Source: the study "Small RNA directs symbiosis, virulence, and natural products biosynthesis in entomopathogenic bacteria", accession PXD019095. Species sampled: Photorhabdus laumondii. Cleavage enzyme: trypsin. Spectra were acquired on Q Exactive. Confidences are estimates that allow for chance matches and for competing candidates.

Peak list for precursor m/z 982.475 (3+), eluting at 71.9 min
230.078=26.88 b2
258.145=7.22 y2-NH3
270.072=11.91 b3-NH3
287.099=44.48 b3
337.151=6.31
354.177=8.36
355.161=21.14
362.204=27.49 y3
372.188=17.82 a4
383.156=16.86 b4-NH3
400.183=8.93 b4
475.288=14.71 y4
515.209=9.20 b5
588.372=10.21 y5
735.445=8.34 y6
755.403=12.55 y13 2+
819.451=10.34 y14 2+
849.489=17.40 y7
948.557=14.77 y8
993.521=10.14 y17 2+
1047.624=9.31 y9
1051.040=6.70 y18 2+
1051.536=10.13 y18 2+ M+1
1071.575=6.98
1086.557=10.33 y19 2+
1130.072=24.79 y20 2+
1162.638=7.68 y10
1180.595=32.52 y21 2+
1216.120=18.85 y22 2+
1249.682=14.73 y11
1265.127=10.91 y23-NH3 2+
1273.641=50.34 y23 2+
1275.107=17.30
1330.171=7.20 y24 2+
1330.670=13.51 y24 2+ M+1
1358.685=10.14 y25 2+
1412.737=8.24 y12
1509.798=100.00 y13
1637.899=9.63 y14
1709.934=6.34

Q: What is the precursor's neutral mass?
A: Applying (m/z − 1.00728) × 3 yields 2944.403 Da.

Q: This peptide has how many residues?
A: 27 residues.

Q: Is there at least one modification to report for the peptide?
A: No modifications to list.

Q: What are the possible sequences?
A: NDGIDATSADNYAKPYSDVVNFLLSQK - 0.99

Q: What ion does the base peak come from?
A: m/z 1509.798, ion y13, the last 13 residues (PYSDVVNFLLSQK), charge 1+.

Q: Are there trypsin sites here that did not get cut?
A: Missed sites: 0.